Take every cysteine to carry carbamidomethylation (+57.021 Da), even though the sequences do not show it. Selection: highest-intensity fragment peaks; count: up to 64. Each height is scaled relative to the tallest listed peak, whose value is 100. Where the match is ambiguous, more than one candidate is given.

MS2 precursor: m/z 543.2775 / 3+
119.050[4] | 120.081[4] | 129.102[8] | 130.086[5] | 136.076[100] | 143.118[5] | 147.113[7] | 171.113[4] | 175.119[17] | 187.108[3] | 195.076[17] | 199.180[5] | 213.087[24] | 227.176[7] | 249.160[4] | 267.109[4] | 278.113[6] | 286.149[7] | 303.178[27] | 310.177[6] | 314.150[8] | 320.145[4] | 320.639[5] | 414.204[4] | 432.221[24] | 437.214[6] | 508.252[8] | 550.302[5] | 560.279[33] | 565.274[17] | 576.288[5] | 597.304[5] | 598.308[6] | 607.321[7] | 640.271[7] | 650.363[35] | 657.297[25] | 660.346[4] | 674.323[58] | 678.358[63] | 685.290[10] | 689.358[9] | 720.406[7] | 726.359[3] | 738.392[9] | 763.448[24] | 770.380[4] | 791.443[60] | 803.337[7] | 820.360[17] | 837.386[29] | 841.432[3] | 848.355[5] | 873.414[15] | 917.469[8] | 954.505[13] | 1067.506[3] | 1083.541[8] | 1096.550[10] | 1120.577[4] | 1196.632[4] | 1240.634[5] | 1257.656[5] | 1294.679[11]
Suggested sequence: AGIEHGLLYNQEQR
Conf.: firm
Mods: none; Formula: C70H110N22O23; Monoisotopic mass: 1626.8114 Da; Precursor error: -0.5 ppm; Backbone bonds with an ion: 9 of 13; Species: Enterobacter cloacae; Order taken from the database: A1-H5
What each peak is:
y1 +R: 175.119
y2 +Q: 303.178
y3 +E: 432.221
y4 +Q: 560.279
y5 +N: 674.323
y6 +Y: 837.386
y9 +GLL: 1120.577
b5: 508.252
b6 +G: 565.274
b7 +L: 678.358
b8 +L: 791.443
b9 +Y: 954.505
y2-NH3: 286.149
y5-NH3: 657.297
y6-NH3: 820.360
y13-NH3++: 770.380
b7-H2O: 660.346
a7: 650.363
a8: 763.448
int GI-CO: 143.118
int GI: 171.113
int LL-CO: 199.180
int LL: 227.176
int EH: 267.109
int YN: 278.113
int GIEH: 437.214
immonium Y: 136.076

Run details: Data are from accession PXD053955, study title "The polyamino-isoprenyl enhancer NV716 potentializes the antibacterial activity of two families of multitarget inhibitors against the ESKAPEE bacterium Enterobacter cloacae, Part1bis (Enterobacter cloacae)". The sample was taken from Enterobacter cloacae. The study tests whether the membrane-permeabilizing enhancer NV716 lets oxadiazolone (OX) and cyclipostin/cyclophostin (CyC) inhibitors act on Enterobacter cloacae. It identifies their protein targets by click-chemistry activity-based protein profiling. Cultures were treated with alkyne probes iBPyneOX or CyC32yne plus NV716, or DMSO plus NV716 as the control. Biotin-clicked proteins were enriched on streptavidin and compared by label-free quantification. For digestion, trypsin was used. The mass spectrometer was Q Exactive Plus. The software merged each recognised isotope cluster into one peak at charge 1.